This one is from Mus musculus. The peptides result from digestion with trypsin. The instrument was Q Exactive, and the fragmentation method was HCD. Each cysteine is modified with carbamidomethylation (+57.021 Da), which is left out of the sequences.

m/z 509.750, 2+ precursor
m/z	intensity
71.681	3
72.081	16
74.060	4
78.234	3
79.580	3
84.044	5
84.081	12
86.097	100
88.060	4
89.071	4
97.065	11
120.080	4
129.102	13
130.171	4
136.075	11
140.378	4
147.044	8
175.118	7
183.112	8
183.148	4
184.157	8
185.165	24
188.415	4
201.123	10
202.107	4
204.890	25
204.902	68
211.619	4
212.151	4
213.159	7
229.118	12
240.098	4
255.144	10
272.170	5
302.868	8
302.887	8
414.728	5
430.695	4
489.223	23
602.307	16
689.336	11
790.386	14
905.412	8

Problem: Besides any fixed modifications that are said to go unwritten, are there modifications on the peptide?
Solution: No modifications to list.

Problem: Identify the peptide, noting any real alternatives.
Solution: LDTSLGCPR
Match probability: 99%

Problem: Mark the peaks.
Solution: 74.060 [T immonium], 86.097 [L/I immonium], 175.118 [y1], 201.123 [a2], 229.118 [b2], 255.144 [y2-NH3], 272.170 [y2], 489.223 [y4], 602.307 [y5], 689.336 [y6], 790.386 [y7], 905.412 [y8]

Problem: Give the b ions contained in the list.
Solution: b2.

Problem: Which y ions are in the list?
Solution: y1, y2, y4, y5, y6, y7 and y8.

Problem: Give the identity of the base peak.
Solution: The ion L/I immonium gives the peak at m/z 86.097; it corresponds to the immonium ion of leucine or isoleucine.

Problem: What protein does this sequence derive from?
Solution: Methionine-R-sulfoxide reductase B2, mitochondrial (Msrb2, Q78J03), residues 126 to 134.